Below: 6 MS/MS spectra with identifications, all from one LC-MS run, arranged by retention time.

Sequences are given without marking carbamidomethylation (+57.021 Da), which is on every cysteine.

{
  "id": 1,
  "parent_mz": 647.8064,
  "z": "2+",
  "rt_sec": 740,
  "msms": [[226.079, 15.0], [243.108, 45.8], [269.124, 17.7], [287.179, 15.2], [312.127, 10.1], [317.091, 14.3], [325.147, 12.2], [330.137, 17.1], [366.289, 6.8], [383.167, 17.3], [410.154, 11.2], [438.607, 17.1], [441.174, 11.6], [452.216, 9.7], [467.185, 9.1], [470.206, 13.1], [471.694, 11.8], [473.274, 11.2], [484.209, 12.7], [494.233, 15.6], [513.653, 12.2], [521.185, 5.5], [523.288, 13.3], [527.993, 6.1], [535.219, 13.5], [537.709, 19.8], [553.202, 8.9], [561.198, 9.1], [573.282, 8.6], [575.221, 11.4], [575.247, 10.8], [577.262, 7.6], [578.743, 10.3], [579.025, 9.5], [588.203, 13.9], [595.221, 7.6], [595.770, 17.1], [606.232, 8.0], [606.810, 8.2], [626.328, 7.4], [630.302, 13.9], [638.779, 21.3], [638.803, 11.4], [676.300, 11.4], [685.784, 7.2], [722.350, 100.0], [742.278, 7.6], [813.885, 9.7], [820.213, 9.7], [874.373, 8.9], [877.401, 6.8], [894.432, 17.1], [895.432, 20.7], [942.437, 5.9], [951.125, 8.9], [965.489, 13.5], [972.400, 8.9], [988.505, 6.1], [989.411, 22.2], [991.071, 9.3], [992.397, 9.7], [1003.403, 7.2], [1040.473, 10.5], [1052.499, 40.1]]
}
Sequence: NQSATAGSM(ox)NAVK
Chance of being right: 0.90
Lower-ranked matches: none
PTMs: oxidation on M9 | Precursor mass error: -0.1 ppm | Bonds covered: 4 of 12
Fragment matches: 226.079 is b2-NH3, 243.108 is b2, 312.127 is b3-H2O, 330.137 is b3, 383.167 is b4-H2O, 484.209 is b5-H2O, 638.803 is precursor-H2O++, 722.350 is y7, 877.401 is y9-NH3, 894.432 is y9, 988.505 is y11-CH4SO, 1052.499 is y11

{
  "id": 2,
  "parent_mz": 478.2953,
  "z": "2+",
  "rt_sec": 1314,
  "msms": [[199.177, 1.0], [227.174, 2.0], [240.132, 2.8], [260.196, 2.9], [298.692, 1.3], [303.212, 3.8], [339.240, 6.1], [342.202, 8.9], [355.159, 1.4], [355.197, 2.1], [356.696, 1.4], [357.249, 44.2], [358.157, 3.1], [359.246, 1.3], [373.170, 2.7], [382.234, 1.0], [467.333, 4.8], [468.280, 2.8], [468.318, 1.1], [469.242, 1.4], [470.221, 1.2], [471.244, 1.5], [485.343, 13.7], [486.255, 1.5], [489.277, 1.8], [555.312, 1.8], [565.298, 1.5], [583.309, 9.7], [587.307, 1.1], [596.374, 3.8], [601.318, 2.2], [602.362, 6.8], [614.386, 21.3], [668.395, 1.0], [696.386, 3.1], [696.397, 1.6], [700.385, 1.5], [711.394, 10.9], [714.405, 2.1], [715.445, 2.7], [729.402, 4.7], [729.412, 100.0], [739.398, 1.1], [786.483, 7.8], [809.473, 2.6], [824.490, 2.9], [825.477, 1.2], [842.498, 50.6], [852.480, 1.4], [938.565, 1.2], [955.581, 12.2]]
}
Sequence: LLDEKPLK
Chance of being right: 0.99
Lower-ranked matches: none
PTMs: none | Precursor mass error: +1.1 ppm | Bonds covered: 7 of 7
Fragment matches: 227.174 is b2, 260.196 is y2, 298.692 is y5-H2O++, 339.240 is y3-H2O, 342.202 is b3, 355.159 is DEK-H2O internal, 355.197 is EKP internal, 356.696 is y6-NH3++, 357.249 is y3, 373.170 is DEK internal, 467.333 is y4-H2O, 468.280 is EKPL internal, 468.318 is y4-NH3, 470.221 is DEKP internal, 471.244 is b4, 485.343 is y4, 486.255 is LDEK internal, 596.374 is y5-H2O, 614.386 is y5, 668.395 is a6, 696.397 is b6, 729.412 is y6, 809.473 is b7, 824.490 is y7-H2O, 825.477 is y7-NH3, 842.498 is y7, 955.581 is precursor
Likely also present: AVAILADKR [z=2] - 303.212 is y2, 489.277 is y4, 602.362 is y5, 715.445 is y6, 786.483 is y7

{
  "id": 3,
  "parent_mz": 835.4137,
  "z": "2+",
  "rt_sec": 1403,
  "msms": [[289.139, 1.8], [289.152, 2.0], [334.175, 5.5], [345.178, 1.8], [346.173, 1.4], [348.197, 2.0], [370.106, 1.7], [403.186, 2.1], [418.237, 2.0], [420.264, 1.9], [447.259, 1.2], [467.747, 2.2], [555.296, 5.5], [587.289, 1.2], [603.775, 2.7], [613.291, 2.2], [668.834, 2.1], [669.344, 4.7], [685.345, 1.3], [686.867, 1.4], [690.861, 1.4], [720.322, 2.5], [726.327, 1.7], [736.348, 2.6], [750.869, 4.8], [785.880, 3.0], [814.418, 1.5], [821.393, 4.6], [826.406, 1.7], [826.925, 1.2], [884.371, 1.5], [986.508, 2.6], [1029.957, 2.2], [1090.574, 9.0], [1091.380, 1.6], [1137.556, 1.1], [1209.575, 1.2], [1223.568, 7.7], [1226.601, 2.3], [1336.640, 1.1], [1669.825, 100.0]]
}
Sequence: VAYLSSDLHEHATAR
Chance of being right: 0.99
Lower-ranked matches: none
PTMs: none | Precursor mass error: -5.5 ppm | Bonds covered: 8 of 14
Fragment matches: 334.175 is b3, 418.237 is y4, 447.259 is b4, 467.747 is y8++, 555.296 is y5, 603.775 is y11-NH3++, 668.834 is y12++, 736.348 is b7, 785.880 is y14++, 821.393 is y7, 826.406 is precursor-H2O++, 986.508 is b9, 1223.568 is y11, 1336.640 is y12, 1669.825 is precursor

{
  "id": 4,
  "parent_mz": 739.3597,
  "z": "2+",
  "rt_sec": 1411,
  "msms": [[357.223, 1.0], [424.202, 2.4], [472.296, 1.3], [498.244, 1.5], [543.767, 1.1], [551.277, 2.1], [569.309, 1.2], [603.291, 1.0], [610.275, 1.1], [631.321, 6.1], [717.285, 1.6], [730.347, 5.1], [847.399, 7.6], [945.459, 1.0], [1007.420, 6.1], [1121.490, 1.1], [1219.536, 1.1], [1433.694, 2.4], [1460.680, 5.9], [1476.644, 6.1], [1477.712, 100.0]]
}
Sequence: LSRPDYDCPNLK
Chance of being right: 0.90
Lower-ranked matches: none
PTMs: only the fixed ones | Precursor mass error: +1.2 ppm | Bonds covered: 4 of 11
Fragment matches: 357.223 is b3, 424.202 is b7++, 569.309 is b5, 631.321 is y5, 730.347 is precursor-H2O++, 847.399 is b7, 1007.420 is b8, 1121.490 is y9, 1477.712 is precursor

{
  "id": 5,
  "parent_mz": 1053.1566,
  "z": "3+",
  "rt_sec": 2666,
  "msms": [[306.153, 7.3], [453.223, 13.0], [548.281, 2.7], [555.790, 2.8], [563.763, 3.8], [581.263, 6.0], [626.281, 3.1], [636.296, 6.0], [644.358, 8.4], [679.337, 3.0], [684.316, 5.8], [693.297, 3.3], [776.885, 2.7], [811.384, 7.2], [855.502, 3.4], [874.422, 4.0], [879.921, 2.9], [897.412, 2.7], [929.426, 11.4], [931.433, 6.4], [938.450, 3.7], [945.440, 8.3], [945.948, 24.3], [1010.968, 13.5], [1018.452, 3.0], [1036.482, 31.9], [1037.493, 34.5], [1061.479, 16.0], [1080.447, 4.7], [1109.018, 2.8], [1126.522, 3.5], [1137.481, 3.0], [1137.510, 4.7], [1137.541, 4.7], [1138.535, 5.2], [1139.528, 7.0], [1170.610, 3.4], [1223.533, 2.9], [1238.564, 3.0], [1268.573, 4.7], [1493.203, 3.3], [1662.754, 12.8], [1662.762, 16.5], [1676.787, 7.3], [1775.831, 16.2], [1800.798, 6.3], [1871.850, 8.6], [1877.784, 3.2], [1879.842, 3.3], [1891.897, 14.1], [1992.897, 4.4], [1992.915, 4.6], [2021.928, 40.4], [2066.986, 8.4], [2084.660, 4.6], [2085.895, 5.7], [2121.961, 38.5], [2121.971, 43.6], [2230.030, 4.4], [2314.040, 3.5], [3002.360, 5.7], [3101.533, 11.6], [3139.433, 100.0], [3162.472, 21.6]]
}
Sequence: VGFACSAHVLDNLYDLNMTPQQTEFMR
Chance of being right: 0.90
Lower-ranked matches: none
PTMs: only the fixed ones | Precursor mass error: +0.4 ppm | Bonds covered: 11 of 26
Fragment matches: 306.153 is y2, 453.223 is y3, 626.281 is y10-NH3++, 636.296 is b12++, 684.316 is b13-NH3++, 693.297 is b7, 811.384 is y6, 879.921 is b16-NH3++, 929.426 is b9, 945.440 is b17++, 1010.968 is b18++, 1036.482 is y8, 1037.493 is y8 iso1, 1061.479 is b19++, 1137.541 is y9, 1138.535 is y9 iso1, 1139.528 is b11-H2O, 1268.573 is y10, 1662.762 is b15, 1775.831 is b16, 1871.850 is b17-H2O, 2121.971 is b19

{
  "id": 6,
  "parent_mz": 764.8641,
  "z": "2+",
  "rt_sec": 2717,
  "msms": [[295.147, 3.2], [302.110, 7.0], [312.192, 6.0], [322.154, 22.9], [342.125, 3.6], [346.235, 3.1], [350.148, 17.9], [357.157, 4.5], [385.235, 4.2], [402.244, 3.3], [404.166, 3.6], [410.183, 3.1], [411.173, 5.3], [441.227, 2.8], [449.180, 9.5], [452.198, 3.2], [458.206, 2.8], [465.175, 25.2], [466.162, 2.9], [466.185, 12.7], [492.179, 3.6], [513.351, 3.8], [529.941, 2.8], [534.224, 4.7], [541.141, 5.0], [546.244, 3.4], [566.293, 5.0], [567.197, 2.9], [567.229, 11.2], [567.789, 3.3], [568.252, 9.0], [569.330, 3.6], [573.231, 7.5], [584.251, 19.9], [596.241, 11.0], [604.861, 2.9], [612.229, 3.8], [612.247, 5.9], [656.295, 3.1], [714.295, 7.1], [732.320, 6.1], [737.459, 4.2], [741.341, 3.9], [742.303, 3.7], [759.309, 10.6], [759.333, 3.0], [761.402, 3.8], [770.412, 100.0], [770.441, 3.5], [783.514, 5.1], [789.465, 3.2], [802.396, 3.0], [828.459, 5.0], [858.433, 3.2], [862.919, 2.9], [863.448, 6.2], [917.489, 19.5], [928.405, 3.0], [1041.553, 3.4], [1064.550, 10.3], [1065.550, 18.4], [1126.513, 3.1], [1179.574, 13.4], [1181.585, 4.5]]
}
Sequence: YWDFFPAAEGLGR
Chance of being right: 0.90
Lower-ranked matches: none
PTMs: none | Precursor mass error: -0.7 ppm | Bonds covered: 5 of 12
Fragment matches: 302.110 is WD internal, 322.154 is a2, 350.148 is b2, 402.244 is y4, 449.180 is WDF internal, 465.175 is b3, 584.251 is a4, 612.247 is b4, 759.309 is b5, 770.412 is y8, 917.489 is y9, 1064.550 is y10, 1179.574 is y11

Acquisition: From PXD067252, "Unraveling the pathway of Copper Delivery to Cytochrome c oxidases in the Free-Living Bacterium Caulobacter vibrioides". The analysed material came from Caulobacter vibrioides NA1000. The protein sample was treated with trypsin for digestion. For these measurements the instrument was timsTOF Pro.